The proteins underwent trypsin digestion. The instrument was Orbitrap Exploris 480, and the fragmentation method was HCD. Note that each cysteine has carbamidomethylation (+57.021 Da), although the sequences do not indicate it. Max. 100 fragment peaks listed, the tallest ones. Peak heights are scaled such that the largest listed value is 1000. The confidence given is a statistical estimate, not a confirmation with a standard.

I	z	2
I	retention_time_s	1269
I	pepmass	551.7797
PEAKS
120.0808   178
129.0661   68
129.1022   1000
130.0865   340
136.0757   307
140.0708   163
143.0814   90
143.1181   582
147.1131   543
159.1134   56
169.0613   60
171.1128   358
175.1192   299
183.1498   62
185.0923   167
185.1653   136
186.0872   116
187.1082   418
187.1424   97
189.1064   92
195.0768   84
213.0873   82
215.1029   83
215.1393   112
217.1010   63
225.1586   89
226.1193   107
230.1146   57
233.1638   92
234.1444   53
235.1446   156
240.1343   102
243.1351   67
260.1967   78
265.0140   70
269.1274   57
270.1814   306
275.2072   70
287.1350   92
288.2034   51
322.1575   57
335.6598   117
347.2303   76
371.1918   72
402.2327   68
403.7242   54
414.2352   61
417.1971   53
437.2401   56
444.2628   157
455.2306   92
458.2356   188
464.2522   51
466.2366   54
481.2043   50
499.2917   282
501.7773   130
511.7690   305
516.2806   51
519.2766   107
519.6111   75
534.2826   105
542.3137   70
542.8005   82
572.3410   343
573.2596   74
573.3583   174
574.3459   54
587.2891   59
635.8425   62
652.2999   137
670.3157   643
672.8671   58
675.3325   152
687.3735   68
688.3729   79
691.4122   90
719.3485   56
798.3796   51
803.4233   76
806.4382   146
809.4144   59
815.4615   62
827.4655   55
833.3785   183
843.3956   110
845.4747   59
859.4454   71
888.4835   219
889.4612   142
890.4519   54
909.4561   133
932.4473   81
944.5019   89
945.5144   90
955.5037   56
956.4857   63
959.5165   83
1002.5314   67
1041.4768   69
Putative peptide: GIVYPN[+0.9840]HSSK
Match probability: 0.99
Chemical formula: C49H75N13O16 | Calculated mass: 1101.5455 Da | Explained intensity: 38% | Bonds covered: 7 of 9 | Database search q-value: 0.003 | Order taken from the database: G1-I2, H7-S8
Explained peaks: 147.1131 [y1 +K] | 234.1444 [y2 +S] | 458.2356 [y4 +HS] | 573.2596 [y5 +N[+0.9840]] | 287.1350 [y5^2] | 670.3157 [y6 +P] | 335.6598 [y6^2] | 833.3785 [y7 +Y] | 417.1971 [y7^2] | 932.4473 [y8 +V] | 171.1128 [b2 +GI] | 270.1814 [b3 +V] | 129.1022 [y1-H2O] | 130.0865 [y1-NH3] | 652.2999 [y6-H2O] | 143.1181 [a2] | 136.0757 [Imm-Y]